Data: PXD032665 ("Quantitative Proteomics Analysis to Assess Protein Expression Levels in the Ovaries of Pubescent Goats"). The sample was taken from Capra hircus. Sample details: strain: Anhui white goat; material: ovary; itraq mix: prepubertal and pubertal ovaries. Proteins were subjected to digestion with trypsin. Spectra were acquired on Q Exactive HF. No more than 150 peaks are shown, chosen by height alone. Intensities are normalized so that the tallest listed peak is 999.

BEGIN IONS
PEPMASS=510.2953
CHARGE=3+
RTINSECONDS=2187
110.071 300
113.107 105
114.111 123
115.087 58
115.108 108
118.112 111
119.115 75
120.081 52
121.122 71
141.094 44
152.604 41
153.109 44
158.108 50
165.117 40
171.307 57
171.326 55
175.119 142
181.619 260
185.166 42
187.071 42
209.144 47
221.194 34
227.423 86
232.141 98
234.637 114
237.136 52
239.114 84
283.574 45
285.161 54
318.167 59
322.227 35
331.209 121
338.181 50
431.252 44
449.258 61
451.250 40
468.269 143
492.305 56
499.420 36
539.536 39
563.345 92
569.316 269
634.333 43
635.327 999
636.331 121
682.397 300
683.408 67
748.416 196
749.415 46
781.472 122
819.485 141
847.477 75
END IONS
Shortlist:
#1 [+304.2054]-SAD[+57.0215]LVLTHVGR, 65%
Precursor neutral mass: 1527.864 Da
Identified fragments: imm. H = 110.071, reporter = 113.107, reporter = 114.111, reporter = 115.108, reporter = 118.112, reporter = 119.115, reporter = 121.122, y1 = 175.119, y2 = 232.141, y4²⁺ = 234.637, internal HV = 237.136, internal TH = 239.114, y5²⁺ = 285.161, y3 = 331.209, internal THV = 338.181, y4 = 468.269, y5 = 569.316, b3 = 635.327, b3 isotope = 636.331, y6 = 682.397, b4 = 748.416, b4 isotope = 749.415, y7 = 781.472, a5 = 819.485, b5 = 847.477